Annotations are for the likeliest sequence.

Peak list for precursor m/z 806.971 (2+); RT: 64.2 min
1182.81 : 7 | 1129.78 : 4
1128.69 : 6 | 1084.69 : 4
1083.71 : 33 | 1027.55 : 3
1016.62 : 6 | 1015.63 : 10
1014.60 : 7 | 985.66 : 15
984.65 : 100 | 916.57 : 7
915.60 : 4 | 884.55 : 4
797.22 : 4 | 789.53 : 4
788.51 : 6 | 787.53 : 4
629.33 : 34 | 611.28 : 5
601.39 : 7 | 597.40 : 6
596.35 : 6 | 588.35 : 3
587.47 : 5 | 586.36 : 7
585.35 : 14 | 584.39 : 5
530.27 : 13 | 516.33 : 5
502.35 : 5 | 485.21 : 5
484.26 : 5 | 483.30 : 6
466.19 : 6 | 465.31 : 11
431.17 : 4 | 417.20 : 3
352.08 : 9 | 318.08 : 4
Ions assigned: 587.47 = y5 | 984.65 = y10 | 1083.71 = y11 | 1182.81 = y12 | 431.17 = b4 | 530.27 = b5 | 629.33 = b6 | 884.55 = b9 | 611.28 = b6-H2O | 502.35 = a5 | 601.39 = a6 | 985.66 = y10 13C | 1084.69 = y11 13C
Peptide matches:
- LGEMVVPSAAATILLK	90%
Modified residues: none; Theoretical neutral mass: 1611.9270 Da; Cleavages seen: 5 of 15; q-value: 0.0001; Protein match: Uncharacterized protein (25N14.160, Q586K1); Position in protein: 197-212; Taxon: Trypanosoma brucei; Stretches of unproven order: L1-M4, P7-A9, T12-K16

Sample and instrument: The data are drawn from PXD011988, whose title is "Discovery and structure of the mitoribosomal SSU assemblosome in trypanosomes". Origin (species): Trypanosoma brucei brucei TREU927. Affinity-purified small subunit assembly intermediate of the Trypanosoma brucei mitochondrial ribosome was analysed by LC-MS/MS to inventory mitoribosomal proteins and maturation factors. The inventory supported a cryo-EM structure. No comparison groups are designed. Conditions of this sample: strain: TREU927; material: affinity-purified mitoribosomal small subunit assembly intermediate. Enzyme used for proteolysis: trypsin. The experiment used LTQ Orbitrap Elite as its mass spectrometer. Fragment m/z values are accurate only to about 0.5.